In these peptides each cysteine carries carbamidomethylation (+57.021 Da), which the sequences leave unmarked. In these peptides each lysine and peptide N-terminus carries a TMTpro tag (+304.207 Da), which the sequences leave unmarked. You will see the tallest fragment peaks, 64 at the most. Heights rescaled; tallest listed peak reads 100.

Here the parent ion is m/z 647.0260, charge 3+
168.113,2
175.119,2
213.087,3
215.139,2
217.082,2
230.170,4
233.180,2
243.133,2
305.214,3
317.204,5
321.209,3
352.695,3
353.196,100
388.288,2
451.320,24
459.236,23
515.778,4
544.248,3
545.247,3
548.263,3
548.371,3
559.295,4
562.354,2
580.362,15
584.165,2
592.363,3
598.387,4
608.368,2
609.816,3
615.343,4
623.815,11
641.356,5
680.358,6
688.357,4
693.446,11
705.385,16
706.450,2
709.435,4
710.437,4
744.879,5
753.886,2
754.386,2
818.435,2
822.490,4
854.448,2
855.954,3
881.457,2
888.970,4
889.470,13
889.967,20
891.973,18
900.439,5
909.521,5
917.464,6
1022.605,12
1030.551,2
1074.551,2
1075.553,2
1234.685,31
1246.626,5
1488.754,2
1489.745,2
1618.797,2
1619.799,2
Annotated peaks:
- y1, 451.320
- y2, 580.362
- y3, 693.446
- y4, 822.490
- y5, 909.521
- y6, 1022.605
- y8, 1234.685
- b3, 705.385
- b3++, 353.196
- b5, 917.464
- b5++, 459.236
- b6, 1030.551
- b6++, 515.778
- b7++, 559.295
- b8, 1246.626
- b8++, 623.815
- b9++, 680.358
- b10, 1488.754
- b10++, 744.879
- y2-H2O, 562.354
- b3-NH3, 688.357
- b5-NH3, 900.439
- a5, 889.470
- prec-NH3+++, 641.356
- internal-DP, 213.087
- internal-EL-CO, 215.139
- internal-SE, 217.082
- internal-EL, 243.133
- intact tag, 305.214
- b10 M+1, 1489.745
Ranked matches: {"REDPDLSELEK": "99%"}
Elemental formula: C71[13C]14H141N17[15N]4O29 | Calculated monoisotopic mass: 1938.0555 Da | Bonds covered: 7 of 10 | Neutral mass: 1938.056 Da

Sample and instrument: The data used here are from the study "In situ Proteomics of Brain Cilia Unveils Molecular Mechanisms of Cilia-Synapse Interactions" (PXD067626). The sample analysed here came from Mus musculus. Sample details: extract: streptavidin-enriched biotinylated proteins; fraction: fraction 1. The sample was digested using trypsin. Ions fragmented via HCD.